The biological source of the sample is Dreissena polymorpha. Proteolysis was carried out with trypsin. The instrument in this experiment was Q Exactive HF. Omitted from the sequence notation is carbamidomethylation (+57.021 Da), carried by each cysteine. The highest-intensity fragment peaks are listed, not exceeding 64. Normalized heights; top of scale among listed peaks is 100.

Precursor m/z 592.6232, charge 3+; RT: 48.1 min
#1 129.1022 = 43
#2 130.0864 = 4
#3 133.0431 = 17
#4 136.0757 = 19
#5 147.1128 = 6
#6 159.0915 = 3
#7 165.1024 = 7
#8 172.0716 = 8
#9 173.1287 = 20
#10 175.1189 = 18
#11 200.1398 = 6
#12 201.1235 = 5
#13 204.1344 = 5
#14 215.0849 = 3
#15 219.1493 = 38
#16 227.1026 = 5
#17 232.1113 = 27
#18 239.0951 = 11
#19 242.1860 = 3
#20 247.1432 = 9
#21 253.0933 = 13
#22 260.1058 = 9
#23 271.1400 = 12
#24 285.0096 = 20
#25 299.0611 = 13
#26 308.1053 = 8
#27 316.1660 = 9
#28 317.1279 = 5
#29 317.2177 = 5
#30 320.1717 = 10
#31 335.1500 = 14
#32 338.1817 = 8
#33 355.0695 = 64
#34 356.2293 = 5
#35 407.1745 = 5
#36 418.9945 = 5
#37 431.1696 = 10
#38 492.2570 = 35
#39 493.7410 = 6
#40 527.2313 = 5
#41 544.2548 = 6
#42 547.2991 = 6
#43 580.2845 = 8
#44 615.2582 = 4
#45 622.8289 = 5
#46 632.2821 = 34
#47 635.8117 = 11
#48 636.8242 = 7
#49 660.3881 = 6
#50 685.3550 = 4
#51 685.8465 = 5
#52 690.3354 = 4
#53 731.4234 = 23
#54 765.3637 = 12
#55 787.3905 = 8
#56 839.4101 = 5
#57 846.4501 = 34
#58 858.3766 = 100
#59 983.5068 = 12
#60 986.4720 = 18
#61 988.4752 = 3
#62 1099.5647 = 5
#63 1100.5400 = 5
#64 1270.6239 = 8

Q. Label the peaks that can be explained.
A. 175.1189 y1, 335.1500 y2, 632.2821 y5, 858.3766 y7, 986.4720 y8, 493.7410 y8 2+, 1099.5647 y9, 1270.6239 y11, 635.8117 y11 2+, 685.3550 y12 2+, 765.3637 y13 2+, 247.1432 b2, 407.1745 b3, 615.2582 y5-NH3, 219.1493 a2, 271.1400 VGN internal, 317.1279 CVG internal, 356.2293 NIK internal, 431.1696 CVGN internal, 133.0431 imm C(cam)

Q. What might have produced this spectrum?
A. VFCVGNIKPEPAECR 0.99

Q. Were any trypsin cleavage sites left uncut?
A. Missed sites: 0.

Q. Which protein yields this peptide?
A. C3/C5 convertase (DPMN_149684, A0A9D4J5J2), residues 596 to 610.